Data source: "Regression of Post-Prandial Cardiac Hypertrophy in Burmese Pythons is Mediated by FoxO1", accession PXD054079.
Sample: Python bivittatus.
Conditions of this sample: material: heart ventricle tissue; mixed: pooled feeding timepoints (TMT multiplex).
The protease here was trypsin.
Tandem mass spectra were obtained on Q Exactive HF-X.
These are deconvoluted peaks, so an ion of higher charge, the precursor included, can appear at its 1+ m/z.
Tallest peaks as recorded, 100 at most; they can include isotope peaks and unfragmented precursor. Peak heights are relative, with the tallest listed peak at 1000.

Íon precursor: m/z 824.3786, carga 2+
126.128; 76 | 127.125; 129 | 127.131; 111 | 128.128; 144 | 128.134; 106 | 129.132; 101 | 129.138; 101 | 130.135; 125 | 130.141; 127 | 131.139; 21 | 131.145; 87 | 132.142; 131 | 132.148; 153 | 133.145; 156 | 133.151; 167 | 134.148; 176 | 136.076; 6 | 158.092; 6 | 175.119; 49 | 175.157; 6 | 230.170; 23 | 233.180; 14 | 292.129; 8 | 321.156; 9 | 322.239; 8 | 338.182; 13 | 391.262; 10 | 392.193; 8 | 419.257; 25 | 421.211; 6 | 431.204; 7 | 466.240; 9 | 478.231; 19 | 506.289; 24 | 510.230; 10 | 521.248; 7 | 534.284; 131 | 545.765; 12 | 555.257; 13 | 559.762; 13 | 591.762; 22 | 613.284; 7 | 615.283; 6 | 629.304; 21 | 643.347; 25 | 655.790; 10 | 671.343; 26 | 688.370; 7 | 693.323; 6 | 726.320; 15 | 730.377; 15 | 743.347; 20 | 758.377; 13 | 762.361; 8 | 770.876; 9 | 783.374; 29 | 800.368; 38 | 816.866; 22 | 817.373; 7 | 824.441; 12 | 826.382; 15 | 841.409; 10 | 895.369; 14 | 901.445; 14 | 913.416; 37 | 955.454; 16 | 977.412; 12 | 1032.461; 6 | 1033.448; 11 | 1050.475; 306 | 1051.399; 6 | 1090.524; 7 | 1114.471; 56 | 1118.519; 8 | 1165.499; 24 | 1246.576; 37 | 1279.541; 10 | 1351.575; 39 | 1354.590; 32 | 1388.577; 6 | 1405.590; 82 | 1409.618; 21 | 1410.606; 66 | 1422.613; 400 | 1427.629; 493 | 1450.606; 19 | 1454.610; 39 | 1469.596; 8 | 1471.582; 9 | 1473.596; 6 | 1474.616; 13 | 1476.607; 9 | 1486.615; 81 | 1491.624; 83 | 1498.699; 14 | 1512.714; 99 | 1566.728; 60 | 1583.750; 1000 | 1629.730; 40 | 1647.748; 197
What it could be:
1. [TMTpro]-NDHSM[Oxidation]NYQYR	90%
Mods: a TMTpro tag on the N-terminus and oxidation on M5; Formula: C63[13C]7H103N19[15N]2O23S; Matched intensity: 51%; Bonds covered: 9 of 9; Protein match: Interleukin enhancer-binding factor 3 isoform X1 (ILF3, A0A9F3QTR3); Location: 884-893; Protein's organism: Python bivittatus
Peak identities: 126.13 tag reporter, 127.13 tag reporter, 127.13 tag reporter, 128.13 tag reporter, 128.13 tag reporter, 129.13 tag reporter, 129.14 tag reporter, 130.14 tag reporter, 130.14 tag reporter, 131.14 tag reporter, 131.15 tag reporter, 132.14 tag reporter, 132.15 tag reporter, 133.15 tag reporter, 133.15 tag reporter, 134.15 tag reporter, 136.08 imm Y, 158.09 y(1)-NH3, 175.12 y(1), 321.16 y(2)-NH3, 338.18 y(2), 391.26 a(1), 419.26 b(1), 466.24 y(3), 506.29 a(2), 510.23 b(6)²⁺, 534.28 b(2), 591.76 b(7)²⁺, 629.30 y(4), 643.35 a(3), 655.79 b(8)²⁺, 671.34 b(3), 726.32 y(5)-NH3, 730.38 a(4), 743.35 y(5), 758.38 b(4), 826.38 y(6)-CH4SO, 841.41 b(5)-CH4SO, 913.42 y(7)-CH4SO, 955.45 b(6)-CH4SO, 977.41 y(7), 1050.48 y(8)-CH4SO, 1114.47 y(8), 1118.52 b(7)-CH4SO, 1165.50 b(7)-NH3, 1246.58 b(8)-CH4SO, 1647.75 prec